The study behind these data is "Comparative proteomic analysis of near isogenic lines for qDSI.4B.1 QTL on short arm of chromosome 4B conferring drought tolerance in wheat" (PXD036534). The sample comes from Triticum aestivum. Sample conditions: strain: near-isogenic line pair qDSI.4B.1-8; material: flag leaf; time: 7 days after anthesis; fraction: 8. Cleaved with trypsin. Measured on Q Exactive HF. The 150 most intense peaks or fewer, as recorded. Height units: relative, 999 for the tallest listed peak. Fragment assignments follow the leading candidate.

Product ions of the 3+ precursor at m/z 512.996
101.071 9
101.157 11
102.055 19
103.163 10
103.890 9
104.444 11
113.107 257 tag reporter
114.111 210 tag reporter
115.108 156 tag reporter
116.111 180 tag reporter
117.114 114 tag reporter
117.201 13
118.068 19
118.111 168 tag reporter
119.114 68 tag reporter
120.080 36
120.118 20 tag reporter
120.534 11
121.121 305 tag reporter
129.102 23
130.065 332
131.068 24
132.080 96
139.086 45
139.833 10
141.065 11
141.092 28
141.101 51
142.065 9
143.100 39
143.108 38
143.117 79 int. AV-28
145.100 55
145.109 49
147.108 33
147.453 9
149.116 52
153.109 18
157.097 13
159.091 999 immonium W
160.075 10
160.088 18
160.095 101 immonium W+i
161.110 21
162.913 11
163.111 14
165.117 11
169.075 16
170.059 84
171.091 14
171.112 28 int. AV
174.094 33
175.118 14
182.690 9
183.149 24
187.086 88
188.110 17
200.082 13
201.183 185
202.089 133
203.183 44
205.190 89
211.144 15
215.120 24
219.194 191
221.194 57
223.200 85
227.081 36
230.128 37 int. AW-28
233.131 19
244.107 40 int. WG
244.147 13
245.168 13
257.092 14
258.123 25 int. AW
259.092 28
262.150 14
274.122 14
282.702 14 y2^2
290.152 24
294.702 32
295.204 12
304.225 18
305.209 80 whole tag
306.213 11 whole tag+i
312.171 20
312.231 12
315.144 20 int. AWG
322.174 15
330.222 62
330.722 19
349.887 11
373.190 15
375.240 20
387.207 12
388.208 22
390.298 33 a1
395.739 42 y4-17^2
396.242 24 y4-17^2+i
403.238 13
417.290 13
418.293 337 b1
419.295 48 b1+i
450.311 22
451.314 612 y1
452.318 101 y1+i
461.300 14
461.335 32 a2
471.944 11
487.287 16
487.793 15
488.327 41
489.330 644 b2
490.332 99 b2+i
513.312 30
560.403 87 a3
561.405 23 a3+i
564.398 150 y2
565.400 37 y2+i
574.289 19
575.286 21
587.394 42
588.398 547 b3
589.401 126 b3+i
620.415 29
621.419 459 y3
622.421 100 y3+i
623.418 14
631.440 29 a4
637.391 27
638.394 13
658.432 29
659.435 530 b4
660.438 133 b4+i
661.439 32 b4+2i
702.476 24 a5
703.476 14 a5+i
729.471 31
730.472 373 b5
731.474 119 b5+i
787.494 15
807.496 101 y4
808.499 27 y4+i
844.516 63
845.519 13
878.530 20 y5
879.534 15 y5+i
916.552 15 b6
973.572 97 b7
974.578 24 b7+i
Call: [iTRAQ8plex]-LAVAAWGLK[iTRAQ8plex]
Reliability: 99%
Formula: C59[13C]14H121N17[15N]2O16 | Theoretical neutral mass: 1535.9649 Da | Bonds covered: 8 of 8 | Source protein: alanine--glyoxylate transaminase (CFC21_102501, A0A9R1M5L6) | Position in protein: 287-295 | Taxon: Triticum aestivum | Neutral mass: 1535.966 Da | Residues the ladder does not order: none